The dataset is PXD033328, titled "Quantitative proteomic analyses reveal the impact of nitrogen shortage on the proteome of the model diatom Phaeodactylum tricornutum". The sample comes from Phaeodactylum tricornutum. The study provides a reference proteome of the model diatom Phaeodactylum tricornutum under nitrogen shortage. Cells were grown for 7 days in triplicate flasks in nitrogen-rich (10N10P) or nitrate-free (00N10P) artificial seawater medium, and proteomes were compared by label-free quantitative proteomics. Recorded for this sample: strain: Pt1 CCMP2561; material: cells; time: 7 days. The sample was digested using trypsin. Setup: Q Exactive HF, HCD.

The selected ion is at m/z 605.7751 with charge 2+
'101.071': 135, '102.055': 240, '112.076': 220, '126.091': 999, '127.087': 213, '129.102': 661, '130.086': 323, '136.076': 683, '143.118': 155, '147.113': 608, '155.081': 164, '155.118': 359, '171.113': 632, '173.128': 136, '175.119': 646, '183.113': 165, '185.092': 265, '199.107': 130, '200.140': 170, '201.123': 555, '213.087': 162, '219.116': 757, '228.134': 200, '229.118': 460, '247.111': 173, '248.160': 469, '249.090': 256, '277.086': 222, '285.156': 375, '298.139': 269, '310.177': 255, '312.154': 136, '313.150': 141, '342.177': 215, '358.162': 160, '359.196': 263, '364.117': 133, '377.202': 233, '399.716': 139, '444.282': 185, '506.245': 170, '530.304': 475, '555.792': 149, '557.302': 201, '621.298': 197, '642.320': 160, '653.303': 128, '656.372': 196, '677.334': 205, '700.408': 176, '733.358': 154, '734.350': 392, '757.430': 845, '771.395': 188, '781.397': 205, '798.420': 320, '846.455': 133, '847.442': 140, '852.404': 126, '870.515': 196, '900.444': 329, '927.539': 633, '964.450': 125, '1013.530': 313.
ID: M[Oxidation]ESLGPC[Carbamidomethyl]SSVK 90%
Modifications: oxidation on M1 and carbamidomethylation on C7 | Calculated monoisotopic mass: 1209.5370 Da | Mass error: -1.1 ppm | Bond coverage: 5 of 10 | Source protein: Cysteine synthase (PTTT1_LOCUS454, A0A8J9SCQ1) | Order taken from the database: M1-E2, P6-V10
Marked peaks: 129.102 y1-H2O; 147.113 y1; 734.350 y7; 130.086 y1-NH3; 249.090 a2; 102.055 E immonium; 277.086 b2; 677.334 y6; 213.087 b2-CH4SO; 847.442 y8; 364.117 b3